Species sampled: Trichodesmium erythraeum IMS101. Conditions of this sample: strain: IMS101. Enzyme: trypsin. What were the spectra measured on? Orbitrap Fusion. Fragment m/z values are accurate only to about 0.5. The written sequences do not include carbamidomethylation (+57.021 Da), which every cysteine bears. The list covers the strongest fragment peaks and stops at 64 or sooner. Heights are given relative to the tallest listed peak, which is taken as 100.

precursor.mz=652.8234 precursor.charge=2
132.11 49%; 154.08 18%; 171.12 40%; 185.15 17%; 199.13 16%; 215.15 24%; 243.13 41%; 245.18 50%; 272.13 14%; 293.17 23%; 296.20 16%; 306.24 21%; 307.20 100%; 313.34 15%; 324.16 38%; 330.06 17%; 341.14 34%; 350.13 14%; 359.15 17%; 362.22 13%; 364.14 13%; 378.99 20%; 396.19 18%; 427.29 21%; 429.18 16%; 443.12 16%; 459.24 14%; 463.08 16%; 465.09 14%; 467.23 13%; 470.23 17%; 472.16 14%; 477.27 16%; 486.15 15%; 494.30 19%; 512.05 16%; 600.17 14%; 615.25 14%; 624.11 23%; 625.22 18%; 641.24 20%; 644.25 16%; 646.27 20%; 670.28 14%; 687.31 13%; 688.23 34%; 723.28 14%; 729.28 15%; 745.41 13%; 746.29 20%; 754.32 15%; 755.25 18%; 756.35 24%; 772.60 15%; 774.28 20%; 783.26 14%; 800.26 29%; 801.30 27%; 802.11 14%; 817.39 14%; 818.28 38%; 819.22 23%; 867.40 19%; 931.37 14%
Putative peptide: GDNAEM[+15.9949]AIIELI
Reliability: 0.85
Competing matches: none
Modifications: oxidation on M6
Elemental formula: C55H93N13O21S
Theoretical neutral mass: 1303.6330 Da
Precursor error: -0.6 ppm
Cleavages seen: 4 of 11
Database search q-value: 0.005
Protein match: Large ribosomal subunit protein bL17 (rplQ, Q110D2)
Taxon: Trichodesmium erythraeum
Observed mass: 1303.632 Da
Order not shown by the fragments: G1-A7
Annotated peaks: 132.11 [y1], 245.18 [y2], 600.17 [y5], 931.37 [b9], 341.14 [b4-NH3], 687.31 [b7-H2O], 688.23 [b7-NH3], 800.26 [b8-H2O], 330.06 [a4], 459.24 [a5], 470.23 [b5-NH3 or y4-NH3], 818.28 [b8 or y7]